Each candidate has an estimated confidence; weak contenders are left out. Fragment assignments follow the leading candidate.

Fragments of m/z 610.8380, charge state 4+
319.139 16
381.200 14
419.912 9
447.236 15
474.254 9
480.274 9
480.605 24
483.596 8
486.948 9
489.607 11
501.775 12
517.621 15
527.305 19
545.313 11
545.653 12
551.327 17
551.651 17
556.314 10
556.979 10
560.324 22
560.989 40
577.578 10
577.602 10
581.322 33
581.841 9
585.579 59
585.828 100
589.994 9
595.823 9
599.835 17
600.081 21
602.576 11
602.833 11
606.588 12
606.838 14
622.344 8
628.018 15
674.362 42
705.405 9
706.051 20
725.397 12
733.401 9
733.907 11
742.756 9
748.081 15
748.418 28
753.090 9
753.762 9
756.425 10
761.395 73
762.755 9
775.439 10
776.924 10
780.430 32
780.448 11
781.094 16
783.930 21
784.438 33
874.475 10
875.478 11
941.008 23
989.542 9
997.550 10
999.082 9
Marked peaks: y2+ (319.139), y3+ (447.236), y4+ (560.324), y5+ (674.362), y6+ (761.395), y6++ (381.200), y7+ (874.475), y8++ (501.775), y18+++ (748.081), y19+++ (780.430), y19++++ (585.579), b6+ (725.397), b12+++ (480.274), b13++ (783.930), b16++ (941.008), b17++ (997.550), b15-NH3++ (875.478), precursor-NH3++++ (606.588), y19++++ iso1 (585.828), precursor-NH3++++ iso1 (606.838), y18+++ iso1 (748.418), b13++ iso1 (784.438)
Likeliest peptide: TPELQRIKKTQDQISNIKYH (prob. 99%)
Modifications: none
Chemical formula: C107H178N32O33
Monoisotopic mass: 2439.3234 Da
Mass error: -0.2 ppm
Source protein: LIM and SH3 domain protein 1 (Lasp1, Q61792)
Organism: Mus musculus
Neutral mass: 2439.323 Da

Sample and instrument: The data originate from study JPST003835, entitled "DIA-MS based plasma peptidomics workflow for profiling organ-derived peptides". The sample was sourced from Mus musculus. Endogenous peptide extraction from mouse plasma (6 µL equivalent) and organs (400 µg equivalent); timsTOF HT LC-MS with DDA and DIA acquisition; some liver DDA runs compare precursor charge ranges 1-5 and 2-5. Keep in mind that nobody digested this sample with a protease before measuring it. Source instrument: timsTOF HT.